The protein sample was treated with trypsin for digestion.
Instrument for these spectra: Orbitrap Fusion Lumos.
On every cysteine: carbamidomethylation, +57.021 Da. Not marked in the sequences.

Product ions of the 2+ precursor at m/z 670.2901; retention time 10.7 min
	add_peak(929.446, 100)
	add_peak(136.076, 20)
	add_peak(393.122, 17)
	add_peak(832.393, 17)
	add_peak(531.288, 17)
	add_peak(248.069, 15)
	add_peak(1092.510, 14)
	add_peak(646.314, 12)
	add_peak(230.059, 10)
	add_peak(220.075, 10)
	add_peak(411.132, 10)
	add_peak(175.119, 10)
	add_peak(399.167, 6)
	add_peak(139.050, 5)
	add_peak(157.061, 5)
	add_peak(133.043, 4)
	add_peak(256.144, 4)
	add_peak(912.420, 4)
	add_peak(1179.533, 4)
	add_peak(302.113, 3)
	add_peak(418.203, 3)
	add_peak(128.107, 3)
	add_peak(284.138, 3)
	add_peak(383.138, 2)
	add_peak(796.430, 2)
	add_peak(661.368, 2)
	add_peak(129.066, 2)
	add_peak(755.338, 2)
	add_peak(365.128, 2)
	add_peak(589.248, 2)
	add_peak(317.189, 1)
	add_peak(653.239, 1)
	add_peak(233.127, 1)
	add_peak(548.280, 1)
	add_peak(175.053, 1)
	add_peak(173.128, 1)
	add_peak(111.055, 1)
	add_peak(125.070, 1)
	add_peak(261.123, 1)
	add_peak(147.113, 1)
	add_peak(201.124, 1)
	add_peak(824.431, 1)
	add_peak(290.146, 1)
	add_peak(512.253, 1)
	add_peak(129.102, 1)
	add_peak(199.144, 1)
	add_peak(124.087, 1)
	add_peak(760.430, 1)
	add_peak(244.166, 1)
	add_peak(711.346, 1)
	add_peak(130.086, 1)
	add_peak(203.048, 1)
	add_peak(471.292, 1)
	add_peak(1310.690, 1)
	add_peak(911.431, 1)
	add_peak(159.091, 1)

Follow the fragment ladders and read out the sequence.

For the precursor at m/z 670.2901 in charge state 2+, the neutral mass is 1338.566 Da.

The y ladder begins at 19.018 (water plus a proton) and is read from the C-terminus:
y1 175.119: +156.101 = R
y2 290.146: +115.027 = D
y3 418.203: +128.057 = Q
y4 531.288: +113.085 = L/I
y5 646.314: +115.026 = D
y6 832.393: +186.079 = W
y7 929.446: +97.053 = P
y8 1092.510: +163.064 = Y
y9 1179.533: +87.023 = S
From the last y ion up to MH+: 160.04 = C(+57.02)

Reading from the N-terminal end, the b series starts at a proton (1.007):
b2 248.069: +247.062 = tentatively C(+57.02) + S, order unknown
b3 411.132: +163.063 = Y

The peptide CSYPWDLQDR is the match, with a theoretical mass of 1338.566 Da. Caveat: nothing in these steps tells L from I.

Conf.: high
Identified fragments: y7 929.446; Imm-Y 136.076; b3-H2O 393.122; y6 832.393; y4 531.288; b2 248.069; y8 1092.510; y5 646.314; b2-H2O 230.059; a2 220.075; b3 411.132; y1 175.119; internal PWD 399.167; a1 133.043; internal PW-CO 256.144; y7-NH3 912.420; y9 1179.533; internal WD 302.113; y3 418.203; internal PW 284.138; a3 383.138; internal PWDLQD 755.338; internal YP-CO 233.127; internal YP 261.123; y2 290.146; internal PWDL 512.253; y7-H2O 911.431; Imm-W 159.091